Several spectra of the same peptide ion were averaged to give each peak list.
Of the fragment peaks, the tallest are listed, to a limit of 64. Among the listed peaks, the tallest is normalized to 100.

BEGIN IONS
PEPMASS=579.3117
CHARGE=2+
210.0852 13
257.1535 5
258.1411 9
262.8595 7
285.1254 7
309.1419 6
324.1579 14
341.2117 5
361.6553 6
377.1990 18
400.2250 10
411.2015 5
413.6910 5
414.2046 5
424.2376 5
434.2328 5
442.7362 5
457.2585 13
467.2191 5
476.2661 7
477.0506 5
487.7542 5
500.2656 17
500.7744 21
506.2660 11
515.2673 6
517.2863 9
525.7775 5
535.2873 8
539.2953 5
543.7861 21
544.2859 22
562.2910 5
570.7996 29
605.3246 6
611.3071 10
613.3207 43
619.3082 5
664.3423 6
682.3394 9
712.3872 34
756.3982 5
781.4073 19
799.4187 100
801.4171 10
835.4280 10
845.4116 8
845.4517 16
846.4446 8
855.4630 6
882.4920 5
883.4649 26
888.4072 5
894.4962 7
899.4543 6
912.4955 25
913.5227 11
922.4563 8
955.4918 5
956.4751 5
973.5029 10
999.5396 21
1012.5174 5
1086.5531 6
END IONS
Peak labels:
377.1990,y3
476.2661,y4
613.3207,y5
712.3872,y6
799.4187,y7
400.2250,y7²⁺
912.4955,y8
999.5396,y9
500.2656,y9²⁺
1086.5531,y10
543.7861,y10²⁺
682.3394,b7
781.4073,b8
506.2660,b10²⁺
258.1411,y2-H2O
894.4962,y8-H2O
535.2873,y10-NH3²⁺
664.3423,b7-H2O
570.7996,p-NH3²⁺
324.1579,internal SVH
467.2191,internal HVTE
500.7744,y9²⁺ M+1
544.2859,y10²⁺ M+1
Ranked matches:
1. ASSLSVHVTEK [99%]
Mods: none | Theoretical neutral mass: 1156.6088 Da | Matched intensity: 60% | Backbone bonds with an ion: 9 of 10

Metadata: Material from Zea mays was analysed. How were the ions fragmented? By CID.